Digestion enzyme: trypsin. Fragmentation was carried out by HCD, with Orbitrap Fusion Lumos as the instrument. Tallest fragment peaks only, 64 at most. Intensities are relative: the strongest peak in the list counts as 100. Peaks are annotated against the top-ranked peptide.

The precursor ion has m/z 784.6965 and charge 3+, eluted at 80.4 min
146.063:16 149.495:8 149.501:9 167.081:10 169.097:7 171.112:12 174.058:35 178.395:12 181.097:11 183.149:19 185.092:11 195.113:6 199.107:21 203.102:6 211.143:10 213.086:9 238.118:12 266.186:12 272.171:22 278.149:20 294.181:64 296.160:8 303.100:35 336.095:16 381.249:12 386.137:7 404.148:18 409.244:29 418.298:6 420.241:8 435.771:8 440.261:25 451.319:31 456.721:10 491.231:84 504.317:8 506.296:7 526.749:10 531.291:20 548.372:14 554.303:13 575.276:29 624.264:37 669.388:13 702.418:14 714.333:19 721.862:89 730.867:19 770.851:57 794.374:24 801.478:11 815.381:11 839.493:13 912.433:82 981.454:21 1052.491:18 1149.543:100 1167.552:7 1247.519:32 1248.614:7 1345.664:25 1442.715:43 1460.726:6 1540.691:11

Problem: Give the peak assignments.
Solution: 1149.543 y11-98, 721.862 y14-98^2, 491.231 y9-98^2, 912.433 y8, 294.181 PPV internal, 770.851 y14^2, 1442.715 y14-98, 624.264 y11^2, 174.058 b1, 303.100 b2, 1247.519 y11, 409.244 PTPL internal, 575.276 y11-98^2, 440.261 y4, 1345.664 y13-98, 794.374 b7-18, 272.171 y2, 981.454 y9-98, 199.107 TP internal, 278.149 PTP-18 internal, 714.333 y6, 183.149 PL-28 internal, 1052.491 y10-98, 404.148 b3, 146.063 a1, 336.095 PAS[+79.9663] internal, 554.303 y5, 171.112 TP-28 internal, 1540.691 y14, 181.097 TP-18 internal, 815.381 y7, 456.721 y8^2, 211.143 PL internal, 526.749 y10-98^2, 296.160 PTP internal, 504.317 PLPPV internal, 1248.614 y12-98, 386.137 b3-18, 169.097 PA internal, 506.296 PTPLP internal, 195.113 PP internal

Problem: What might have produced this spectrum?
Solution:
1. [+42.0106]-METPTPLPPVPAS[+79.9663]PTC[+57.0215]NPAPR, confident, 99%

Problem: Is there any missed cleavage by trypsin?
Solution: Zero missed sites.

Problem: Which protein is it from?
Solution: Zinc finger and BTB domain-containing protein 9 (ZBTB9, Q96C00), residues 1 to 21.

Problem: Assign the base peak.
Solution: Peak m/z 1149.543 -> y11-98: the last 11 residues (PASPTCNPAPR), charge 1+ after loss of phosphoric acid.